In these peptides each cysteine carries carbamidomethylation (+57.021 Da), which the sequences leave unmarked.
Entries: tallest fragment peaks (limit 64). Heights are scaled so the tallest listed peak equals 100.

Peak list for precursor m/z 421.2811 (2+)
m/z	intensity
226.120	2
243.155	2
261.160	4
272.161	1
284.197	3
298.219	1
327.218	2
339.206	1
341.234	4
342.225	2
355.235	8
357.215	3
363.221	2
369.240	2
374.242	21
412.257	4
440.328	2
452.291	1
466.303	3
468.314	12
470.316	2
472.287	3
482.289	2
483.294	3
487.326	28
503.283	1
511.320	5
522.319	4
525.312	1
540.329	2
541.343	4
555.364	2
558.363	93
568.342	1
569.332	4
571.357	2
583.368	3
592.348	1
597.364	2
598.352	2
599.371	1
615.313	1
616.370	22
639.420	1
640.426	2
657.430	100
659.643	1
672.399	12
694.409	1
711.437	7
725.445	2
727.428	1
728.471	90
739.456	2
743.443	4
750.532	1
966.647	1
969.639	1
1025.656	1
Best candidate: LAVAILNK - very strong
Modified residues: none | Chemical formula: C39H72N10O10 | Theoretical neutral mass: 840.5433 Da | Precursor error: +5.2 ppm | Bonds covered: 6 of 7 | Observed mass: 840.548 Da | Stretches of unproven order: N7-K8
Annotation:
226.120	2	?
243.155	2	?
261.160	4	y2
272.161	1	?
284.197	3	b3
298.219	1	?
327.218	2	?
339.206	1	?
341.234	4	?
342.225	2	?
355.235	8	b4
357.215	3	y3-NH3
363.221	2	?
369.240	2	?
374.242	21	y3
412.257	4	int(AILN)
440.328	2	a5
452.291	1	?
466.303	3	?
468.314	12	b5
470.316	2	?
472.287	3	?
482.289	2	?
483.294	3	?
487.326	28	y4
503.283	1	?
511.320	5	?
522.319	4	?
525.312	1	?
540.329	2	?
541.343	4	y5-NH3
555.364	2	?
558.363	93	y5
568.342	1	?
569.332	4	?
571.357	2	?
583.368	3	?
592.348	1	?
597.364	2	?
598.352	2	?
599.371	1	?
615.313	1	?
616.370	22	?
639.420	1	?
640.426	2	?
657.430	100	y6
659.643	1	?
672.399	12	?
694.409	1	?
711.437	7	y7-NH3
725.445	2	?
727.428	1	?
728.471	90	y7
739.456	2	?
743.443	4	?
750.532	1	?
966.647	1	?
969.639	1	?
1025.656	1	?
Likely also present: VATVSLPR [z=2] - b3 272.16, y4 472.29, y5 571.36, y7 743.44

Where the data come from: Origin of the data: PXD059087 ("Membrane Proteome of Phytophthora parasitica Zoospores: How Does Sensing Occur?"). The biological material was derived from Phytophthora nicotianae. Sample details: material: zoospore flagella membrane fraction; time: zoospore stage; medium: V8 liquid medium, then 2% water agar for 7 days, zoospores released in water; extract: membrane-enriched (Mem-PER), SDS-PAGE gel band in-gel tryptic digest. The digest was prepared with trypsin. The spectra were recorded on timsTOF Pro.